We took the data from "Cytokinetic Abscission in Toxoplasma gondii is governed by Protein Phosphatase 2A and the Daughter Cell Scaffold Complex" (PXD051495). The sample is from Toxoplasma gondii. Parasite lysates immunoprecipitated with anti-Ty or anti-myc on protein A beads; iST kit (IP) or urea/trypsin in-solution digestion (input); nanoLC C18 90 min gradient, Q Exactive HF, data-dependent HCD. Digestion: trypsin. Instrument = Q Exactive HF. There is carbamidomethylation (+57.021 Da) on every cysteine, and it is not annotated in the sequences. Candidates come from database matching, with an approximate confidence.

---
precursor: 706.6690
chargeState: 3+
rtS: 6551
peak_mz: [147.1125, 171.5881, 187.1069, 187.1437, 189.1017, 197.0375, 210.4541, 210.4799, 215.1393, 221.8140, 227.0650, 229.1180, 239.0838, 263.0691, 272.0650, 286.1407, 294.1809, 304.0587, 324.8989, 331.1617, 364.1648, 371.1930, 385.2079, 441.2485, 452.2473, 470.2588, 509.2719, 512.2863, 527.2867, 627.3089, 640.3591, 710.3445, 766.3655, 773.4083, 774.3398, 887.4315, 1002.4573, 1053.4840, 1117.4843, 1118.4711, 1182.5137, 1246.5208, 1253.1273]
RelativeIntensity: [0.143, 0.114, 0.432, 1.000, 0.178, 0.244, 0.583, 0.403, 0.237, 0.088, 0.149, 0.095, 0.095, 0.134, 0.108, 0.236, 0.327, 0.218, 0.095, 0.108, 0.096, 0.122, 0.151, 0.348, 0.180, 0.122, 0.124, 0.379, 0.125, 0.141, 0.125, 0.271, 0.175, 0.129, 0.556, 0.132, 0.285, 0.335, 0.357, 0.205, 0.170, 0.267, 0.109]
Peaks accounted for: 147.1125 [y1]; 294.1809 [y2]; 441.2485 [y3]; 512.2863 [y4]; 627.3089 [y5]; 774.3398 [y6]; 887.4315 [y7]; 1002.4573 [y8]; 1117.4843 [y9]; 1246.5208 [y10]; 215.1393 [b2]; 773.4083 [b8]; 710.3445 [y6-CH4SO]; 1053.4840 [y9-CH4SO]; 371.1930 [b4-H2O]; 470.2588 [b5-H2O]; 527.2867 [b6-H2O]; 640.3591 [b7-H2O]; 187.1437 [a2]; 187.1069 [internal-SV]; 229.1180 [internal-ID]; 263.0691 [internal-M[Oxidation]D]; 286.1407 [internal-GID]; 331.1617 [internal-SSVG]; 385.2079 [internal-VGID]
Ranking: {"TLSSVGIDVEDDIM[Oxidation]DAFFK": "99%"}
PTMs: oxidation on M14 | Monoisotopic mass: 2116.9875 Da | Error: -1.1 ppm | Source protein: Ribosomal protein RPP2 (RPP2, A0A125YFT4) | Position in protein: 28-46 | Species: Toxoplasma gondii | Precursor neutral mass: 2116.985 Da